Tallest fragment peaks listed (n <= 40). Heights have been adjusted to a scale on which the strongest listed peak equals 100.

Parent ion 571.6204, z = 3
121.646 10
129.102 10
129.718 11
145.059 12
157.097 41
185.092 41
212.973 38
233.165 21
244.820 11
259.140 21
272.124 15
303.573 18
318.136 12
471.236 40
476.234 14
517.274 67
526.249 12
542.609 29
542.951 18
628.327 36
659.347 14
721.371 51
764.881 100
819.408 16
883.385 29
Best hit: SPSWQRPSQAAPSTGR 0.90
Modified residues: none
Formula: C72H113N25O24
Mass error: +0.2 ppm
Intensity explained: 61%
Protein's organism: Bos taurus
Order not shown by the fragments: Q5-Q9, P12-R16
Fragment assignments: y5 517.274; y5^2 259.140; y7 659.347; y12^2 628.327; y13^2 721.371; y14^2 764.881; y15^3 542.609; b2 185.092; b3 272.124; a2 157.097

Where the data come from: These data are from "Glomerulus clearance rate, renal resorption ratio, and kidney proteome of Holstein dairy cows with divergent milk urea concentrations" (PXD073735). The sample derives from Bos taurus. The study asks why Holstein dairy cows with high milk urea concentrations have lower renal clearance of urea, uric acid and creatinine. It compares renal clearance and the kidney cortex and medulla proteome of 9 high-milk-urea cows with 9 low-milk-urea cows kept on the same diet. The sample: strain: German Holstein; material: kidney cortex and medulla; medium: total mixed ration, 15% crude protein. The digest was prepared with trypsin. The mass spectrometer was Q Exactive HF.